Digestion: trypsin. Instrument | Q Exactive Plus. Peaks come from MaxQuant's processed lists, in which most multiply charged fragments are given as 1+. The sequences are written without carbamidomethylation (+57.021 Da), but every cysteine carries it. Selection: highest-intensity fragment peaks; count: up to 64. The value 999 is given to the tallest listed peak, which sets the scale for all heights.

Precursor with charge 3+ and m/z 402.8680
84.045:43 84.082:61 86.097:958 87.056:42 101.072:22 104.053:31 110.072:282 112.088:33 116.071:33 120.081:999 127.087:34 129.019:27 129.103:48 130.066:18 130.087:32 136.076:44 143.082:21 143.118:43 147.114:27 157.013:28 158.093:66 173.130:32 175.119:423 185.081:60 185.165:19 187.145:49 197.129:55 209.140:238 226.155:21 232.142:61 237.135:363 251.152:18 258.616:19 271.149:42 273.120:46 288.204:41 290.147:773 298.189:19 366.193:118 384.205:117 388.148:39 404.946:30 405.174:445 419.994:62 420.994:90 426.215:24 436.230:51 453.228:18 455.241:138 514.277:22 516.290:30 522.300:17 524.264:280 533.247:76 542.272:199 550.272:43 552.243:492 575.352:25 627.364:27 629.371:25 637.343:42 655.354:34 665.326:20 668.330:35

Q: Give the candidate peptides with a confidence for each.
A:
1. HVFASLFN[Deamidated]DR, probability 99%

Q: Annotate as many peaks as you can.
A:
| m/z | ion |
|---|---|
| 86.097 | immonium L/I |
| 110.072 | immonium H |
| 112.088 | immonium R-NH3 |
| 120.081 | immonium F |
| 158.093 | y(1)-NH3 |
| 175.119 | y(1) |
| 209.140 | a(2) |
| 237.135 | b(2) |
| 273.120 | y(2)-NH3 |
| 290.147 | y(2) |
| 366.193 | b(3)-H2O |
| 384.205 | b(3) |
| 388.148 | y(3)-NH3 |
| 405.174 | y(3) |
| 455.241 | b(4) |
| 514.277 | a(5) |
| 524.264 | b(5)-H2O |
| 542.272 | b(5) |
| 552.243 | y(4) |
| 627.364 | a(6) |
| 637.343 | b(6)-H2O |
| 655.354 | b(6) |
| 665.326 | y(5) |

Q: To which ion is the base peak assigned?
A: It is immonium F at m/z 120.081: the immonium ion of phenylalanine.

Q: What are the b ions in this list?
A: b2, b3, b4, b5 and b6.